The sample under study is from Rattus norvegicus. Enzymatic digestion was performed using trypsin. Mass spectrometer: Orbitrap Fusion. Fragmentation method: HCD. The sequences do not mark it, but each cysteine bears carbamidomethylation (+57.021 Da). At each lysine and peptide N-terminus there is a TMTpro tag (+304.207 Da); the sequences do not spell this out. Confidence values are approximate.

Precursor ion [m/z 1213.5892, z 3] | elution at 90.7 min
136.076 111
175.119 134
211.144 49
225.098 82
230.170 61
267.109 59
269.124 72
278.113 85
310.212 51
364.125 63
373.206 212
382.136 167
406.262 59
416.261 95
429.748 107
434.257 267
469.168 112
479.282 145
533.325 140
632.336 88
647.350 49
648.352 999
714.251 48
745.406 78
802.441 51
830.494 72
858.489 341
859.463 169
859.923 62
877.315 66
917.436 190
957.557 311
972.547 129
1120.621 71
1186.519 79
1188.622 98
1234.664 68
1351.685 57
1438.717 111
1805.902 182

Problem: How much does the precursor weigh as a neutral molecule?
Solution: Applying (m/z − 1.00728) × 3 yields 3637.746 Da.

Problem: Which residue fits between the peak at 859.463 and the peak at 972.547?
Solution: The spacing comes out at 113.084. That corresponds to leucine or isoleucine (L/I), residue mass 113.084.

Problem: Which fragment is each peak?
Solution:
  648.352 b3
  858.489 b5
  957.557 b6
  434.257 b1
  917.436 b13++
  1805.902 y17
  859.463 y8
  382.136 HED internal
  533.325 b2
  175.119 y1
  972.547 y9
  469.168 SHED internal
  136.076 immonium Y
  1438.717 y13
  1188.622 y11
  416.261 y3
  632.336 y5
  278.113 YN internal
  225.098 SH internal
  745.406 b4
  269.124 PGN internal
  830.494 a5
  1120.621 b7
  1234.664 b8
  364.125 HED-H2O internal
  859.923 b12++
  406.262 a1
  267.109 HE internal
  1351.685 y12
  310.212 PLV internal
  802.441 y7
  211.144 PL internal

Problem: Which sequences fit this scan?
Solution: EVDPLVYNMSHEDPGNVSYSEIGGLSEQIR 0.99

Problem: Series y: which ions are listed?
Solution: y1, y3, y5, y7, y8, y9, y11, y12, y13 and y17.

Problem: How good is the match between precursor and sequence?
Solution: The theoretical m/z is 1213.5916, which gives an error of -2.0 ppm.

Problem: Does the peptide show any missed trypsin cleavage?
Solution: No missed sites.

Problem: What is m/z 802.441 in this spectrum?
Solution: The ion observed at m/z 802.441 is y7. It represents the last 7 residues (GLSEQIR), charge 1+.